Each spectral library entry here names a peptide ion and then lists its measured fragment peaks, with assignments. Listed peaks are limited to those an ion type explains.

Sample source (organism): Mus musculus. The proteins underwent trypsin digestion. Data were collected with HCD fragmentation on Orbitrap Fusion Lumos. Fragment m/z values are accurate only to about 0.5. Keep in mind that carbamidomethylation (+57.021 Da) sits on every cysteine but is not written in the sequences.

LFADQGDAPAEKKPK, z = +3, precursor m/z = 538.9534
120.14|36% = imm(F)
129.06|40% = y1-H2O
147.12|29% = y1
233.19|39% = a2
244.10|21% = y2
261.15|17% = b2
399.40|20% = y7++
434.87|19% = y8++
447.18|17% = b4
521.18|100% = y10++
584.74|17% = y11++
642.45|26% = y12++
677.97|81% = y13++
726.04|63% = b14-H2O++
751.56|35% = y14++
797.45|20% = y7
Match probability: 0.99

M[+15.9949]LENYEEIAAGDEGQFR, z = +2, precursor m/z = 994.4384
175.12|17% = y1
233.13|37% = a2
261.05|43% = b2
322.10|10% = y2
372.11|11% = b3-H2O
390.14|38% = b3
440.13|13% = y8++
486.20|12% = b4-H2O
504.27|9% = b4
507.30|29% = y4
636.24|61% = y5
639.28|26% = a5
667.16|24% = b5
668.13|10% = b5 isotope
751.29|14% = y6
779.22|14% = b6-NH3
808.33|60% = y7
809.34|11% = y7 isotope
879.36|69% = y8
880.33|27% = y8 isotope
950.40|100% = y9
951.37|24% = y9 isotope
1321.56|12% = y12
1598.60|12% = y14
Match probability: 0.99